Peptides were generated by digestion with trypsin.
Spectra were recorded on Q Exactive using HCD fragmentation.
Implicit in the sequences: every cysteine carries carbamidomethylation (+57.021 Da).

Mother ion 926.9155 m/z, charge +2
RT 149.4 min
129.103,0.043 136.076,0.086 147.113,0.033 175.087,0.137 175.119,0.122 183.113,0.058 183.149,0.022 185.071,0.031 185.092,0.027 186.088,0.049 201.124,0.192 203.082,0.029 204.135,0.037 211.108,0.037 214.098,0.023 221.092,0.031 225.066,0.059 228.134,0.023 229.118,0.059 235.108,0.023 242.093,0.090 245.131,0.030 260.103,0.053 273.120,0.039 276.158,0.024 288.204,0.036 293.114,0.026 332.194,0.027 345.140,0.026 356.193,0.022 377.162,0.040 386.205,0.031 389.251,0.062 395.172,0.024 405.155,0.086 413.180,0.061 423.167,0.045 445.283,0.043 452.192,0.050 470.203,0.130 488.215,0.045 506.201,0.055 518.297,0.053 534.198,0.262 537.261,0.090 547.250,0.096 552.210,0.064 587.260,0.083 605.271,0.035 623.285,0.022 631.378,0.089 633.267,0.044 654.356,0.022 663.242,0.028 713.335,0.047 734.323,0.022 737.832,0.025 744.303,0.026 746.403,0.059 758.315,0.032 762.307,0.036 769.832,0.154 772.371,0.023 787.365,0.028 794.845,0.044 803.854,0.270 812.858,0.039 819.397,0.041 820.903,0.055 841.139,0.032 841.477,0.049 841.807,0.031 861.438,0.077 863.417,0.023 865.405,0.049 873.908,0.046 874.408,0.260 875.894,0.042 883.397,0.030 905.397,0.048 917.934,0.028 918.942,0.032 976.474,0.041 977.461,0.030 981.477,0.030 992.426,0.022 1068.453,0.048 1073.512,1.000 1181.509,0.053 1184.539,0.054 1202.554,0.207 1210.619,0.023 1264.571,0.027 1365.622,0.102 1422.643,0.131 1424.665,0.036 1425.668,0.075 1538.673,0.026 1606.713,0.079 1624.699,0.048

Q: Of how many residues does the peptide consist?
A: The peptide is 15 residues long.

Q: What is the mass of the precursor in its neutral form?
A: 1851.816 Da, from (m/z − 1.00728) × 2.

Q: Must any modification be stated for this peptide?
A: Yes, the following: oxidation on W3.

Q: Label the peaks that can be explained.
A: Imm-Y at 136.076; y1 at 175.119; a2 at 201.124; b2-H2O at 211.108; internal GY at 221.092; b2 at 229.118; internal W[Oxidation]G at 260.103; y2 at 288.204; internal YE at 293.114; y3 at 389.251; b3-H2O at 413.180; internal W[Oxidation]GY at 423.167; b4-H2O at 470.203; b4 at 488.215; y4 at 518.297; y9²⁺ at 537.261; internal W[Oxidation]GYE at 552.210; y5 at 631.378; b5-H2O at 633.267; y6 at 746.403; b6-H2O at 762.307; y13-H2O²⁺ at 803.854; y13²⁺ at 812.858; y7 at 861.438; y9 at 1073.512; y10-H2O at 1184.539; y10 at 1202.554; y11 at 1365.622; y12 at 1422.643; y13-H2O at 1606.713; y13 at 1624.699

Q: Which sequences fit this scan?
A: EVW[Oxidation]GYEPDDDIETIR
Confidence: highly likely
Alternative assignments: none